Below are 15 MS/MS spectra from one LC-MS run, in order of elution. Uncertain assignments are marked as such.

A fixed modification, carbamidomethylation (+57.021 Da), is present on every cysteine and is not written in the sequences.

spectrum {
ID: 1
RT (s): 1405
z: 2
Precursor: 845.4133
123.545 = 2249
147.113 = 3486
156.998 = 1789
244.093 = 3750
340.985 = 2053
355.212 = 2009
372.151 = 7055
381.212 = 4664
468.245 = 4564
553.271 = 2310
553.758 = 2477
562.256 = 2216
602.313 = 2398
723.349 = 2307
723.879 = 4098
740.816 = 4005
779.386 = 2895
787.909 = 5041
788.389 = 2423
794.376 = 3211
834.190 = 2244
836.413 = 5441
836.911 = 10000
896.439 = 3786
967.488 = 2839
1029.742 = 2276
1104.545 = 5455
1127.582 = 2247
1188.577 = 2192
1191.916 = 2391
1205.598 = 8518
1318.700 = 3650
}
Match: N[Deamidated]QQITHANNTVSSFK (more likely than not) / NQ[Deamidated]QITHANNTVSSFK (less likely)
Identified fragments (top candidate):
147.113 y1
244.093 b2
372.151 b3
381.212 y3
468.245 y4
553.758 b10-NH3++
562.256 b10++
723.349 b6
723.879 y13++
779.386 y14-NH3++
787.909 y14++
794.376 b7
836.413 prec-H2O++
836.911 prec-NH3++
896.439 y8
967.488 y9
1104.545 y10
1188.577 y11-NH3
1205.598 y11
1318.700 y12

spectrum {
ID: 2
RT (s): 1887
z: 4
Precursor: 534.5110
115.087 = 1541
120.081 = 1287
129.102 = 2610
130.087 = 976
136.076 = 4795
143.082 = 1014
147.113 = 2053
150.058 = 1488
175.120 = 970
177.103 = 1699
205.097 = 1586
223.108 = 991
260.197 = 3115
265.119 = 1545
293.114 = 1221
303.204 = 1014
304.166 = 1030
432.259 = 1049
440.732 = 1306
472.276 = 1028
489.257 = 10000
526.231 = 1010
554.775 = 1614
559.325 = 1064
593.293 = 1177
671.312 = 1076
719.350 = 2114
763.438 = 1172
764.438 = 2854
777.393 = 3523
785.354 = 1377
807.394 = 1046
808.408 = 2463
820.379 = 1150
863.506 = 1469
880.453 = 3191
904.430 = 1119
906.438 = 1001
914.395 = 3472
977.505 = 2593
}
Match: AANREENEIMPPDHLN[Deamidated]GVK (highly likely)
Calculated monoisotopic mass: 2134.0113 Da
Precursor error: +1.7 ppm
Bond coverage: 9 of 18
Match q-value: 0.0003
Identified fragments:
115.087 a2
129.102 y1-H2O
130.087 y1-NH3
143.082 b2
147.113 y1
303.204 y3
440.732 y8++
489.257 y9++
554.775 y10++
671.312 b6
785.354 b7
880.453 y8
914.395 b8
977.505 y9

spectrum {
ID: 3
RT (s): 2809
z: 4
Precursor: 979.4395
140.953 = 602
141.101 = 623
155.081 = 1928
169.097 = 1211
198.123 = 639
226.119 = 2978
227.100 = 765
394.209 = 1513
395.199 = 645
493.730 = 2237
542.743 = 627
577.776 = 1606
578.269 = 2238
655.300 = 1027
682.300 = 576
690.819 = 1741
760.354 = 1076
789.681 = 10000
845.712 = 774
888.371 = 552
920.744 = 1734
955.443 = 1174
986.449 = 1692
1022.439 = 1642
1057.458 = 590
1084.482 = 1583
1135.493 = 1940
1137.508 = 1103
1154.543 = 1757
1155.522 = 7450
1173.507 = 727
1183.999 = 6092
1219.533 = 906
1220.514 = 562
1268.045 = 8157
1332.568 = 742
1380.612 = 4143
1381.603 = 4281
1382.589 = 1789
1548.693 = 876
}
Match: VPAPESTASDEAPGAPAPPEPPESCAPEPAPEGPSQSER plus a sodium ion in place of a proton (+21.982 Da), site not determined (about even)
Identified fragments:
141.101 int. PA-CO
155.081 int. PG
169.097 int. PA
226.119 int. APG
394.209 int. PGAPA
493.730 y9++
577.776 y11++
682.300 y13-NH3++
690.819 y13++
760.354 y7
955.443 b10
986.449 y9
1084.482 b11
1135.493 y21++
1137.508 b12-H2O
1154.543 y11
1155.522 b12
1183.999 y22++
1219.533 y23++
1268.045 y24++
1380.612 b15
1548.693 b17

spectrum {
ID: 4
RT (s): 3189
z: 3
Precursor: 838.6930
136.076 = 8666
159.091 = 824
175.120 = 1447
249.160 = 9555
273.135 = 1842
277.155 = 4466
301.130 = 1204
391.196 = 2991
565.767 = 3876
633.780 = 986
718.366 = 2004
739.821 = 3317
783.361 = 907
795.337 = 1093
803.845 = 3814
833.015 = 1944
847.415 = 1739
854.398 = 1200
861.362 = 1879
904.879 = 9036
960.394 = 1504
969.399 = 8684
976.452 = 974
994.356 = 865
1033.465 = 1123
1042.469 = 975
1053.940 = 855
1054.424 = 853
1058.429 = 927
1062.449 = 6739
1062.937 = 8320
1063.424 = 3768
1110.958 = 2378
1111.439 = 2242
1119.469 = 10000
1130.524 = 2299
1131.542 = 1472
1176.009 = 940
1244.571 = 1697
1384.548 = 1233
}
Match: YLNWESDQPDNPGEENCGVIR with a sodium ion in place of a proton (+21.982 Da) (unlocalised) (highly likely)
Identified fragments:
136.076 immonium Y
159.091 immonium W
175.120 y1
249.160 a2
273.135 int. NW-CO
277.155 b2
301.130 int. NW
391.196 b3
565.767 y10++
718.366 y6
739.821 y13++
795.337 y14-NH3++
803.845 y14++
833.015 prec-NH3+++
847.415 y7
861.362 y15++
904.879 y16++
960.394 y17-H2O++
969.399 y17++
976.452 y8
1033.465 y9
1053.940 y18-NH3++
1062.449 y18++
1110.958 y19-NH3++
1119.469 y19++
1130.524 y10
1176.009 y20++
1244.571 y11
1384.548 b11

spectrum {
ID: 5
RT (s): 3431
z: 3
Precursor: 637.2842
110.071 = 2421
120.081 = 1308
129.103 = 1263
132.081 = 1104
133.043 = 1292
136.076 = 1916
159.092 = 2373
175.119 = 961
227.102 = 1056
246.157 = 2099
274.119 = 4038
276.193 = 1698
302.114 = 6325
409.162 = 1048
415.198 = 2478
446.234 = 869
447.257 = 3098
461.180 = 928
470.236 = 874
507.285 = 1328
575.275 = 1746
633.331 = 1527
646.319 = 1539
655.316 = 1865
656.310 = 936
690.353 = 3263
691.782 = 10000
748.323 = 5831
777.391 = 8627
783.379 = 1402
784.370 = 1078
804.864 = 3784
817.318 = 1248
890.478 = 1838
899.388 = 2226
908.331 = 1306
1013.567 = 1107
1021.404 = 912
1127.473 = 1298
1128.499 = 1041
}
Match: DWILPSDYDHAEAEAR + a sodium ion in place of a proton (+21.982 Da) (site open) (highly likely)
Identified fragments:
110.071 immonium H
136.076 immonium Y
159.092 immonium W
175.119 y1
246.157 y2
274.119 a2
302.114 b2
415.198 b3
446.234 y4
575.275 y5
646.319 y6
691.782 y12++
748.323 y13++
783.379 y7
804.864 y14++
1127.473 b9

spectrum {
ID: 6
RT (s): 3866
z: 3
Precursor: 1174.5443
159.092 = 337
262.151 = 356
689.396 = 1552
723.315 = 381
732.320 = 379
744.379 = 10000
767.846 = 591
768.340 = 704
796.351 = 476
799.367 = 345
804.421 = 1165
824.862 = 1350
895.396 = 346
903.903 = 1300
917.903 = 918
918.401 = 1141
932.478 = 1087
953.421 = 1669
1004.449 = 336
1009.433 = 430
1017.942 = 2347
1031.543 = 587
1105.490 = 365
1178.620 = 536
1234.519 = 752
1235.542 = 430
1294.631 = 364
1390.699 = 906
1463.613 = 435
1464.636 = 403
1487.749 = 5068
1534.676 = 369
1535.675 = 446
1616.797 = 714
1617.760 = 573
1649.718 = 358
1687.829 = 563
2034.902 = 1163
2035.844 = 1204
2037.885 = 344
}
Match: GGYHYYHNLETQAGGWAEPPDFVQN[Deamidated]SVQLSR (almost certain)
Calculated monoisotopic mass: 3520.6072 Da
Precursor error: +1.1 ppm
Bond coverage: 16 of 30
Identified fragments:
159.092 immonium W
262.151 y2
689.396 y6
723.315 b12-H2O++
732.320 b12++
744.379 y13++
767.846 b13++
796.351 b14++
804.421 y7
824.862 b15++
917.903 b16++
918.401 b16++ 13C
932.478 y8
953.421 b17++
1009.433 b18-NH3++
1017.942 b18++
1031.543 y9
1105.490 b9
1178.620 y10
1234.519 b10
1390.699 y12
1487.749 y13
1534.676 b13
1535.675 b13 13C
1616.797 y14
1687.829 y15

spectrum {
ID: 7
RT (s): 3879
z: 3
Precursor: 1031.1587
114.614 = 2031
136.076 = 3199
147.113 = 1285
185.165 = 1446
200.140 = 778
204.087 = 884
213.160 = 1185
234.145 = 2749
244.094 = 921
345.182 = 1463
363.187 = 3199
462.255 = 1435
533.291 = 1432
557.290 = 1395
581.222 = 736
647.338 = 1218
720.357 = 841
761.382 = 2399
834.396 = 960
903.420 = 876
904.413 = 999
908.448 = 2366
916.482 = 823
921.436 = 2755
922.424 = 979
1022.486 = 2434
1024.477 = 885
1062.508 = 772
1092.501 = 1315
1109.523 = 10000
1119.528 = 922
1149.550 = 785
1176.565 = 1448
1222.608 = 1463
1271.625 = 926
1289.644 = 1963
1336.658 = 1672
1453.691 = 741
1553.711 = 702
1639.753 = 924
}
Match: VITN[Deamidated]QYNSPTGLYSSENISNFNNAVESK (highly likely) / VITNQ[Deamidated]YNSPTGLYSSENISNFNNAVESK (less likely)
Calculated monoisotopic mass: 3090.4418 Da
Precursor error: +4.0 ppm
Bond coverage: 21 of 27
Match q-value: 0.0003
Identified fragments (top candidate):
136.076 immonium Y
147.113 y1
185.165 a2
213.160 b2
234.145 y2
244.094 int. N[Deamidated]Q
345.182 y3-H2O
363.187 y3
462.255 y4
533.291 y5
557.290 b5
647.338 y6
720.357 b6
761.382 y7
834.396 b7
903.420 b8-H2O
904.413 b8-NH3
908.448 y8
921.436 b8
1022.486 y9
1092.501 y10-NH3
1109.523 y10
1119.528 b10
1176.565 b11
1222.608 y11
1271.625 b12-H2O
1289.644 b12
1336.658 y12
1639.753 y15

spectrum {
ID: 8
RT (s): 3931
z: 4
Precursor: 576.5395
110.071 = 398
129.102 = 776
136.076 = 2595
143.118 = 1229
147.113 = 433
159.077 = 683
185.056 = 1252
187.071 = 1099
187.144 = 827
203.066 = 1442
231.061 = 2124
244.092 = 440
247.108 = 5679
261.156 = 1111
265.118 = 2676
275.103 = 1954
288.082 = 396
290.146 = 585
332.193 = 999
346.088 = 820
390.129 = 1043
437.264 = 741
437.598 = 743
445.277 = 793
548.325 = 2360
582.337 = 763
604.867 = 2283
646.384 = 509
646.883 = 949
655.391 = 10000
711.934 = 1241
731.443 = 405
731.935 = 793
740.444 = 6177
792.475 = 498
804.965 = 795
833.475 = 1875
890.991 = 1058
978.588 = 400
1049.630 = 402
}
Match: EYDDN[Deamidated]GEGITIFRPLHLANK (almost certain)
Calculated monoisotopic mass: 2302.1230 Da
Precursor error: +2.6 ppm
Bond coverage: 14 of 19
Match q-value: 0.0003
Identified fragments:
110.071 immonium H
129.102 y1-H2O
136.076 immonium Y
147.113 y1
159.077 int. GE-CO
187.071 int. GE
203.066 int. DD-CO
231.061 int. DD
244.092 int. GEG
261.156 y2
265.118 a2
275.103 b2-H2O
288.082 int. DN[Deamidated]G
332.193 y3
346.088 int. DDN[Deamidated]
390.129 b3-H2O
437.264 y11+++
437.598 y11+++ 13C
445.277 y4
548.325 y9++
582.337 y5
604.867 y10++
646.384 y11-H2O++
646.883 y11-NH3++
655.391 y11++
711.934 y12++
731.443 y13-H2O++
731.935 y13-NH3++
740.444 y13++
792.475 y7
804.965 y14++
833.475 y15++
890.991 y16++

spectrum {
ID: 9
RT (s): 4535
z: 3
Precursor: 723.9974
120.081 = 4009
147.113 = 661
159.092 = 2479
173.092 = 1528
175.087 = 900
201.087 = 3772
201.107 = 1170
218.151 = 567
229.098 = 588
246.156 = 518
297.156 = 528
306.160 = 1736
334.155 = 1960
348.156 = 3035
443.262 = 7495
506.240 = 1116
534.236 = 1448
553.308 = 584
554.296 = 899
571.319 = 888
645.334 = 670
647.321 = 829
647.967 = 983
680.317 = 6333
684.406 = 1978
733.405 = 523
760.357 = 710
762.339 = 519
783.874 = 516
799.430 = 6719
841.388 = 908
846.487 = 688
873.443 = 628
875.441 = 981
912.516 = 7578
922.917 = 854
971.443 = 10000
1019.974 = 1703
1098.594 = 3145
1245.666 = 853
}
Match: MPPYDEETQAIIDAAQEAR and a sodium ion in place of a proton (+21.982 Da), position not fixed by the fragments (highly likely)
Identified fragments:
201.107 a2
229.098 b2
246.156 y2
645.334 y6
647.967 y17+++
680.317 y18+++
760.357 y7
783.874 y14++
841.388 y15++
873.443 y8
922.917 y16++
971.443 y17++
1019.974 y18++

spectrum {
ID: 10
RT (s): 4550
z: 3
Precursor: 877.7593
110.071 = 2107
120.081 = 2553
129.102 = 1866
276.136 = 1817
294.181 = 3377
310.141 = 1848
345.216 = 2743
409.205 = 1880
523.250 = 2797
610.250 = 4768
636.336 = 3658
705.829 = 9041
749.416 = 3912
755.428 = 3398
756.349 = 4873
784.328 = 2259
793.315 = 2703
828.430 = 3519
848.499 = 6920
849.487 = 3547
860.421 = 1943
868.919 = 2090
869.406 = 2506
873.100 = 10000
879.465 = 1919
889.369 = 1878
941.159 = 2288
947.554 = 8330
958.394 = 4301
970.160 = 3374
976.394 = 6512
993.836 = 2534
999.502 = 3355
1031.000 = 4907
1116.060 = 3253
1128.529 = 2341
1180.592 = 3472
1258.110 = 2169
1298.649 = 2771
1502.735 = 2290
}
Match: IYSHDGTDSPPDANDVVVILNN[Deamidated]FK (highly likely)
Calculated monoisotopic mass: 2630.2500 Da
Precursor error: +2.3 ppm
Bond coverage: 10 of 23
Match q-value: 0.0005
Identified fragments:
110.071 immonium H
120.081 immonium F
129.102 y1-H2O
294.181 y2
310.141 int. PPD
409.205 y3
523.250 y4
636.336 y5
749.416 y6
784.328 b15-H2O++
793.315 b15++
828.430 y15++
848.499 y7
889.369 b8
947.554 y8
958.394 b9-H2O
976.394 b9
999.502 y19-H2O++

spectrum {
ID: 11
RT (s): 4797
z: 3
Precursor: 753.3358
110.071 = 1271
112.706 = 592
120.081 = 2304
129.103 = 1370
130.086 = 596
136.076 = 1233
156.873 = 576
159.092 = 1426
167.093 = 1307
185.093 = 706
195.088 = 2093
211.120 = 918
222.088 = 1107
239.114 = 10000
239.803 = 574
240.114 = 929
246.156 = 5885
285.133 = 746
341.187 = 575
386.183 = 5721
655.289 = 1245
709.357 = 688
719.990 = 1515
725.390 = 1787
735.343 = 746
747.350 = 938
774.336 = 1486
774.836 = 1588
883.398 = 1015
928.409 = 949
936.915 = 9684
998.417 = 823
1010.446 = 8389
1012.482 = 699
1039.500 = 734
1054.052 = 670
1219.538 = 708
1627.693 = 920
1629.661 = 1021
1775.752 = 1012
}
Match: THFPLDVQWNDLDYMDAR + a sodium ion in place of a proton (+21.982 Da) (site open) (about even)
Identified fragments:
110.071 immonium H
120.081 immonium F
136.076 immonium Y
159.092 immonium W
211.120 a2
239.114 b2
246.156 y2
285.133 int. HF
386.183 b3
655.289 y5
774.336 y12++
774.836 y12++ 13C
883.398 y7
928.409 y15-NH3++
936.915 y15++
998.417 b16-NH3++
1010.446 y16++
1775.752 y14

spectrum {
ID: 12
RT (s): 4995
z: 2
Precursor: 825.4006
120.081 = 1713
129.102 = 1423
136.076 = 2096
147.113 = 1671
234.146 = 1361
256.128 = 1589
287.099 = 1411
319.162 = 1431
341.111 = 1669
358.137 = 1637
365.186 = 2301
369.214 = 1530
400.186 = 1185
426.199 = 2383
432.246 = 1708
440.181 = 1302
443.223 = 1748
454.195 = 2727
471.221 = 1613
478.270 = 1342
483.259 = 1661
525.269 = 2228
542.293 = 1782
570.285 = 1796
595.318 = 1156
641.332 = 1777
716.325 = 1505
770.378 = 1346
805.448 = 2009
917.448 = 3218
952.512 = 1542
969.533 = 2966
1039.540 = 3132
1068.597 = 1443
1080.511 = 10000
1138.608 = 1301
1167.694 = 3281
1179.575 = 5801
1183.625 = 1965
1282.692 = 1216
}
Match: AN[Deamidated]GNLVYFEYIMSK (highly likely)
Calculated monoisotopic mass: 1648.7807 Da
Precursor error: +3.6 ppm
Bond coverage: 10 of 13
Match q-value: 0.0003
Identified fragments:
120.081 immonium F
129.102 y1-H2O
136.076 immonium Y
147.113 y1
234.146 y2
287.099 int. N[Deamidated]GN
341.111 b4-NH3
358.137 b4
365.186 y3
400.186 int. N[Deamidated]GNL
440.181 int. YFE
443.223 a5
454.195 b5-NH3
471.221 b5
478.270 y4
542.293 a6
570.285 b6
641.332 y5
716.325 b7-NH3
770.378 y6
917.448 y7
1080.511 y8
1179.575 y9

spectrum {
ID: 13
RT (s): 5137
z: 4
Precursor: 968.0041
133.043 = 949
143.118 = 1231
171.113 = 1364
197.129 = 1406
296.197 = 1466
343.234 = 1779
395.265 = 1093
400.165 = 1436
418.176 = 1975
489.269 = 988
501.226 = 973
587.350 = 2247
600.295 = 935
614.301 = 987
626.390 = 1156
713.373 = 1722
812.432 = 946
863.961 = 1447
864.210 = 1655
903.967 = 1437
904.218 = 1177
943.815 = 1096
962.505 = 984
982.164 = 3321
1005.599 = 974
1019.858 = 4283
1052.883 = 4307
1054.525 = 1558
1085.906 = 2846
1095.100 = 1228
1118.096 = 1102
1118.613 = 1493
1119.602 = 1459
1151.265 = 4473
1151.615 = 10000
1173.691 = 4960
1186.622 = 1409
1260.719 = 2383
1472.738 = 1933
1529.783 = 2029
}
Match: LGSCPVVVLN[Deamidated]GESAIHQALVQQGSIFADRPPFASFR (more likely than not)
Identified fragments:
133.043 immonium C(cam)
143.118 a2
171.113 b2
197.129 int. PV
296.197 int. PVV
395.265 int. PVVV
400.165 b4-H2O
418.176 b4
489.269 y8++
614.301 b6
713.373 b7
812.432 b8
903.967 y16-NH3++
943.815 y26+++
982.164 y27+++
1019.858 y28+++
1052.883 y29+++
1085.906 y30+++
1118.096 y20++
1151.265 y32+++
1151.615 b22++
1186.622 y21++
1472.738 y27++

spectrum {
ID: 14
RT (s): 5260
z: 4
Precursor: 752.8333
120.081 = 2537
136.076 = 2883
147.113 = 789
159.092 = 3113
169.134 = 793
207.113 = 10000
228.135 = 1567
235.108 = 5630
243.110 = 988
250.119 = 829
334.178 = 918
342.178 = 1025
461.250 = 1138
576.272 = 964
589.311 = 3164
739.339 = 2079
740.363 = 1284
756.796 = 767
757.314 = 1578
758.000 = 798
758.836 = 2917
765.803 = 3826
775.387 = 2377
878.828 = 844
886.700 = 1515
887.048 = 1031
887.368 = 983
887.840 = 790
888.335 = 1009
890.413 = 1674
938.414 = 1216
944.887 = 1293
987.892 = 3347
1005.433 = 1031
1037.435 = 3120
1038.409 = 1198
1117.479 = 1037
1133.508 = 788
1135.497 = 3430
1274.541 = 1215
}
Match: SFVQNYPVVSIEDPFDQDDWGAWQK, carrying a calcium ion in place of two protons (+37.947 Da) at an undetermined site (highly likely)
Identified fragments:
120.081 immonium F
136.076 immonium Y
147.113 y1
159.092 immonium W
207.113 a2
228.135 int. VQ
235.108 b2
243.110 int. QN
334.178 b3
342.178 int. VQN
461.250 y3
576.272 b5
589.311 y5
739.339 b6
775.387 y6
878.828 y14-H2O++
887.840 y14++
888.335 y14++ 13C
890.413 y7
987.892 y16++
1005.433 y8
1037.435 y17++
1133.508 y9
1135.497 y19++

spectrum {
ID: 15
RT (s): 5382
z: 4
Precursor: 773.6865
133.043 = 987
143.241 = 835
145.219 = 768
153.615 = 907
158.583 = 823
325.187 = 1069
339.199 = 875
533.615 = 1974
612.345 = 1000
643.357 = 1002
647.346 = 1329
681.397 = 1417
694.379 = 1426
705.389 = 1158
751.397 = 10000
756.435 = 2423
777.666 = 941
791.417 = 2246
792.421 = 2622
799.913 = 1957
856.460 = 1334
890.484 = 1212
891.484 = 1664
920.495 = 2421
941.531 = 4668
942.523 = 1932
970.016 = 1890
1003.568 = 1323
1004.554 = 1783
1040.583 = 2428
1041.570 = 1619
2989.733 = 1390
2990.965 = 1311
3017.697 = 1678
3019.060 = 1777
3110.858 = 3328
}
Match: no peptide assigned

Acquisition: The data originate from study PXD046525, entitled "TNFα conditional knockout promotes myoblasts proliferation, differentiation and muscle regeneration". The sample originates from Mus musculus. The study asks how loss of TNFα in muscle affects myoblast differentiation and which proteins in the TNFα pathway change. Primary myoblasts from floxed control and TNFα conditional knockout mice were differentiated for 2 days, and their nuclear and cytoplasmic proteins were profiled separately. Sample conditions: material: primary myoblasts; genotype: floxed control (Tnf flox); time: 2 days differentiation; extract: cytoplasmic protein fraction. The digesting enzyme was trypsin. Instrument: Orbitrap Exploris 480, HCD.